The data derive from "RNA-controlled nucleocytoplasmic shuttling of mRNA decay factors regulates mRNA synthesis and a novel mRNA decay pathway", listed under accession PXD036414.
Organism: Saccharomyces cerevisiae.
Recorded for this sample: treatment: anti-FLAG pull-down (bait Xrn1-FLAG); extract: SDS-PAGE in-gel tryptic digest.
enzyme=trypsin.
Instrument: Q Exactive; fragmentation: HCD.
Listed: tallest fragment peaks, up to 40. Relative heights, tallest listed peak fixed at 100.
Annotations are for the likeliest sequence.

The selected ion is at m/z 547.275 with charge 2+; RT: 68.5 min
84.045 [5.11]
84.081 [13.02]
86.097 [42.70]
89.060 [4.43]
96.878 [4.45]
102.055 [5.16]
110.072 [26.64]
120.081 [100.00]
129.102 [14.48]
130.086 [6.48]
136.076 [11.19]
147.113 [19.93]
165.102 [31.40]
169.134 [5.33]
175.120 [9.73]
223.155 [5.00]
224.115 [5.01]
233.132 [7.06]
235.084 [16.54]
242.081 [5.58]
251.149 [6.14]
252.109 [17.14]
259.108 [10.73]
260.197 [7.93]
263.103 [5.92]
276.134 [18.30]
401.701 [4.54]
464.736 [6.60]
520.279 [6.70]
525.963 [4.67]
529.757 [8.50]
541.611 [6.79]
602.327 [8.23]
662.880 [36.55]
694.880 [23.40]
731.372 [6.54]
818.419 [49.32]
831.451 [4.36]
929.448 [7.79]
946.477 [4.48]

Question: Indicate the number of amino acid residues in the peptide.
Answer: 9 residues in total.

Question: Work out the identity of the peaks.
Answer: 84.045 is imm Q-NH3, 84.081 is imm K-NH3, 86.097 is imm L/I, 120.081 is imm F, 129.102 is y1-H2O, 130.086 is y1-NH3, 147.113 is y1, 259.108 is b2-NH3, 260.197 is y2, 276.134 is b2, 818.419 is y7, 946.477 is y8

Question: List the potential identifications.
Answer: FQGC[Carbamidomethyl]NNLIK 0.99

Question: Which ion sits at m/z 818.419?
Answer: It is y7 at m/z 818.419: the last 7 residues (GCNNLIK), charge 1+.

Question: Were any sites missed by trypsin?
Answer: Missed cleavages: none.

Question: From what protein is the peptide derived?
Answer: Actin-like protein ARP9 (ARP9, Q05123), residues 299 to 307.